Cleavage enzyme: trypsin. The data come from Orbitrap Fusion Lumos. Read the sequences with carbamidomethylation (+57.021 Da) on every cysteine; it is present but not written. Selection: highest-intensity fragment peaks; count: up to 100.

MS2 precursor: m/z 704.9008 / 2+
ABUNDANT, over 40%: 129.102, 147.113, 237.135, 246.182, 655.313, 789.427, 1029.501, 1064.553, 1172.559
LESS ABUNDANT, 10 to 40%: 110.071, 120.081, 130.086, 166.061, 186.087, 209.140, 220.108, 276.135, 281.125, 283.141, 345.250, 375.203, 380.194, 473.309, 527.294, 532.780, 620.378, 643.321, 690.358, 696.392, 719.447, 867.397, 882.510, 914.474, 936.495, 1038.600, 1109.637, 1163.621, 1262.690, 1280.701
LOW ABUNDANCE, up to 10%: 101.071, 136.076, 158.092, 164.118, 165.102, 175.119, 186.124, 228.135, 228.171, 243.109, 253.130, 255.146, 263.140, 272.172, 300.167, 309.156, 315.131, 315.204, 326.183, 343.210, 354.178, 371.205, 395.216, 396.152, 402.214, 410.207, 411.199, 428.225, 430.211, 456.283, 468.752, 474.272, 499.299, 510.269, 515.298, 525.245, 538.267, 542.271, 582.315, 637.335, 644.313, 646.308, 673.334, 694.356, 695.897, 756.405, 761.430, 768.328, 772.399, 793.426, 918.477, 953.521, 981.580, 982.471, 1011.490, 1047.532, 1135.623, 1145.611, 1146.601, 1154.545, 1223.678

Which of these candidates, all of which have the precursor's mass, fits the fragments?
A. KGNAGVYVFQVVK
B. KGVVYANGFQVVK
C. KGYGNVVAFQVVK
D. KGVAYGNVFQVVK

The answer is A.

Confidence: 99%
Peak assignments:
147.113: y1
246.182: y2
345.250: y3
473.309: y4
620.378: y5
719.447: y6
882.510: y7
981.580: y8
1038.600: y9
1109.637: y10
1223.678: y11
1280.701: y12
186.124: b2
300.167: b3
371.205: b4
428.225: b5
527.294: b6
690.358: b7
789.427: b8
395.216: b8++
936.495: b9
468.752: b9++
1064.553: b10
532.780: b10++
1163.621: b11
582.315: b11++
1262.690: b12
129.102: y1-H2O
130.086: y1-NH3
228.171: y2-H2O
456.283: y4-NH3
283.141: b3-NH3
354.178: b4-NH3
411.199: b5-NH3
510.269: b6-NH3
255.146: b6-H2O++
673.334: b7-NH3
772.399: b8-NH3
918.477: b9-H2O
1047.532: b10-NH3
1145.611: b11-H2O
1146.601: b11-NH3
272.172: a3
343.210: a4
499.299: a6
761.430: a8
1135.623: a11
695.897: precursor-H2O++
696.392: precursor-NH3++
158.092: NA-CO internal
186.087: NA internal
228.135: QV internal
243.109: GNA internal
263.140: VY internal
276.135: FQ internal
375.203: VFQ internal
410.207: YVF internal
474.272: VFQV internal
538.267: YVFQ internal
101.071: immonium Q
120.081: immonium F
136.076: immonium Y